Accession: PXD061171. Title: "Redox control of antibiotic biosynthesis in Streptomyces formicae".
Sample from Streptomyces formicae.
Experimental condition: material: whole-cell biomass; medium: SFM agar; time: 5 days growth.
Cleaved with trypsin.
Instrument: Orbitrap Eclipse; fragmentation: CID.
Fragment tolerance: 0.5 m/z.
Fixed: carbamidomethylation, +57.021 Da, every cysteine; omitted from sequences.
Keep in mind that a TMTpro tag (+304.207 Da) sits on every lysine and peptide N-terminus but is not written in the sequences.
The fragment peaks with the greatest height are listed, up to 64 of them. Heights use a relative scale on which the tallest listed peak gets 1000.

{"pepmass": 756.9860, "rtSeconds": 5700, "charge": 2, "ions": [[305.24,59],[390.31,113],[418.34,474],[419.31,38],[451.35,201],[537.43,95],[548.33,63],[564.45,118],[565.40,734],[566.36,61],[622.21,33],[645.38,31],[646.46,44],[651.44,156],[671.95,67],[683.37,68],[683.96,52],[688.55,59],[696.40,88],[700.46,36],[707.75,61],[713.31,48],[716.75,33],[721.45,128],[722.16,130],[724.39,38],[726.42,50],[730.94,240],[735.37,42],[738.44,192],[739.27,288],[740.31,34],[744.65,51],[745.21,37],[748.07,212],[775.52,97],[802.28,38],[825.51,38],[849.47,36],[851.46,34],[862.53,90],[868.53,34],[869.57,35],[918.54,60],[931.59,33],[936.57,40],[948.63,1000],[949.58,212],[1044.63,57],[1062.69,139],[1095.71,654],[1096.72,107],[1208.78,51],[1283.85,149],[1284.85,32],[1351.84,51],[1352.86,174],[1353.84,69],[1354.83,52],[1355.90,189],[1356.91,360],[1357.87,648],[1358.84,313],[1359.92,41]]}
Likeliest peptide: LFPLSSLK
Assignment confidence: 0.99
Modified residues: only the fixed ones
Theoretical neutral mass: 1511.9572 Da
Backbone bonds with an ion: 6 of 7
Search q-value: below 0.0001
Protein match: Ferredoxin reductase (KY5_6634c, A0A291QJA5)
Peak assignments: 948.63 -> y_6, 565.40 -> b_2, 1095.71 -> y_7, 418.34 -> b_1, 748.07 -> parent-H2O++, 451.35 -> y_1, 738.44 -> y_4, 651.44 -> y_3, 1062.69 -> b_7, 721.45 -> y_4-NH3, 564.45 -> y_2, 390.31 -> a_1, 1096.72 -> y_7 M+1, 775.52 -> b_4, 537.43 -> a_2, 862.53 -> b_5, 566.36 -> b_2 M+1, 1044.63 -> b_7-H2O, 419.31 -> b_1 M+1, 645.38 -> b_3-NH3